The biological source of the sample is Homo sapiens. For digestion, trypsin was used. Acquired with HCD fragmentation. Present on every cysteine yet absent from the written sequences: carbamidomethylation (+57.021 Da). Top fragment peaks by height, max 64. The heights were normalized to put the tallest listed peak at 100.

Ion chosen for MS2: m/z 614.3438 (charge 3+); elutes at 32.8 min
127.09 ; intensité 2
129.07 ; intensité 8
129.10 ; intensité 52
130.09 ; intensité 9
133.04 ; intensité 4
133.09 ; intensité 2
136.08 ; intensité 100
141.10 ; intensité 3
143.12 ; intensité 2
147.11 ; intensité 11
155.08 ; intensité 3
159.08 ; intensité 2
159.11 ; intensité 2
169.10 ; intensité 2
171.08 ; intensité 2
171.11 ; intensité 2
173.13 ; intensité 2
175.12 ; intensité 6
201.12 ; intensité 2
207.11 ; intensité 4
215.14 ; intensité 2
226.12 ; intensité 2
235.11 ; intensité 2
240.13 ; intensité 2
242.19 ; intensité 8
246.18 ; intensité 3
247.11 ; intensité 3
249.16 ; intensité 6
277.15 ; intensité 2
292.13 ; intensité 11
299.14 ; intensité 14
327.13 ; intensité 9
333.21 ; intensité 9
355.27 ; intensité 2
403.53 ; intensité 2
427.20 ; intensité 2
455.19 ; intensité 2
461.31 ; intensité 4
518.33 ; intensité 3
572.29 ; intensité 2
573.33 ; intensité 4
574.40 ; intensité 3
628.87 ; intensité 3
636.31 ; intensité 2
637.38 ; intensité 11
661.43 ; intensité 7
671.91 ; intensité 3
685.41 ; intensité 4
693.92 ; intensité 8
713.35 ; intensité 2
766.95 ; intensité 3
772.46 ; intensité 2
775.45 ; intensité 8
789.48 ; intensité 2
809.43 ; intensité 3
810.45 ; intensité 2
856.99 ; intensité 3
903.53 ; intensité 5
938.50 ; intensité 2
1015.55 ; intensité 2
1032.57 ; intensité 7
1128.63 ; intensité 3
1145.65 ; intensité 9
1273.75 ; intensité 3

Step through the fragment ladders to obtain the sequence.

The precursor m/z of 614.3438 at charge 3+ translates to a neutral mass of 1840.010 Da.

We read the y series from the C-terminus, starting from water plus a proton (19.018):
y1 147.11: +128.09 = K
y2 246.18: +99.07 = V
y3 333.21: +87.03 = S
y4 461.31: +128.10 = K
y5 574.40: +113.09 = L/I
y6 661.43: +87.03 = S
y7 789.48: +128.05 = Q
y8 903.53: +114.05 = N
y9 1032.57: +129.04 = E
y10 1145.65: +113.08 = L/I
y11 1273.75: +128.10 = K
Taking the last y ion from MH+ leaves 567.27 = residues left unassigned

Series: b; read from: N-terminus; start: a proton (1.007):
b ion 129.07: +128.06 = perhaps Q, or A + G (order unknown)
b ion 292.13: +163.06 = Y
b ion 455.19: +163.06 = Y
b ion 938.50: +483.31 = residues left unassigned

Between the cleavages of b 455.19 and y 1273.75, by the precursor mass: 113.08 = L/I

Putting the steps together: <128.06>YYLKLENQSLKSVK. This is not a full sequence. L stands for leucine or isoleucine, which have the same mass.

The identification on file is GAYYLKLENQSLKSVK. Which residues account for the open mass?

GA weighs 128.059, for the gap of 128.06.
The whole peptide comes to 1840.009 Da, against 1840.010 measured.

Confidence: firm
Peak annotations:
b2	129.07
y1-H2O	129.10
y1-NH3	130.09
imm Y	136.08
y1	147.11
internal SL-CO	173.13
internal SL	201.12
internal AY-CO	207.11
internal AY	235.11
internal LK	242.19
y2	246.18
internal YL-CO	249.16
internal YL	277.15
b3	292.13
internal YY-CO	299.14
internal YY	327.13
y3	333.21
internal LKL	355.27
a4	427.20
b4	455.19
y4	461.31
internal YLKL	518.33
y10++	573.33
y5	574.40
y11-NH3++	628.87
y11++	637.38
y6	661.43
y12-NH3++	685.41
y12++	693.92
y13-NH3++	766.95
y7-NH3	772.46
y13++	775.45
y7	789.48
y14++	856.99
y8	903.53
b8	938.50
y9-NH3	1015.55
y9	1032.57
y10-NH3	1128.63
y10	1145.65
y11	1273.75